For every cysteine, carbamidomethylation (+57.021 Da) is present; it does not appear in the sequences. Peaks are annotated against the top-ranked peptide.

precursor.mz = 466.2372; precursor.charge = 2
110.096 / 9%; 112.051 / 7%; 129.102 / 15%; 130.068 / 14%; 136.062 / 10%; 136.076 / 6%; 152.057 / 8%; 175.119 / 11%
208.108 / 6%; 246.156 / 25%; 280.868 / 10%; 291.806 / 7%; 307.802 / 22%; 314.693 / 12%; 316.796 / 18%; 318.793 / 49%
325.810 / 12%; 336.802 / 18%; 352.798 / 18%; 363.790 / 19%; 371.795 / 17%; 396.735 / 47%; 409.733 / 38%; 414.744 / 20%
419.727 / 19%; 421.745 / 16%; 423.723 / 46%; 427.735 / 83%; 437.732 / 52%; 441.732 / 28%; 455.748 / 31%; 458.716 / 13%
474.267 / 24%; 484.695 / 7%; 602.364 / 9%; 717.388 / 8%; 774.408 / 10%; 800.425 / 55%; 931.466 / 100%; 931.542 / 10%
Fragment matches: a1 at 130.068; y1 at 175.119; y2 at 246.156; y4 at 474.267; y5 at 602.364; y6 at 717.388; y7 at 774.408; parent at 931.466
Peptide call: [+26.0157]-MGDKVEAR
Chance of being right: 25%

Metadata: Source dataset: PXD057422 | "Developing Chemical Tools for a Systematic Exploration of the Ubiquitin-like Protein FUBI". Source organism: Homo sapiens. Experimental condition: strain: HEK293T; material: cell lysate pulldown; extract: neutravidin affinity pulldown. Peptides were produced with trypsin as the protease. Measured on Orbitrap Exploris 480. Processing: isotope clusters collapsed and converted to charge 1; other peaks left as measured.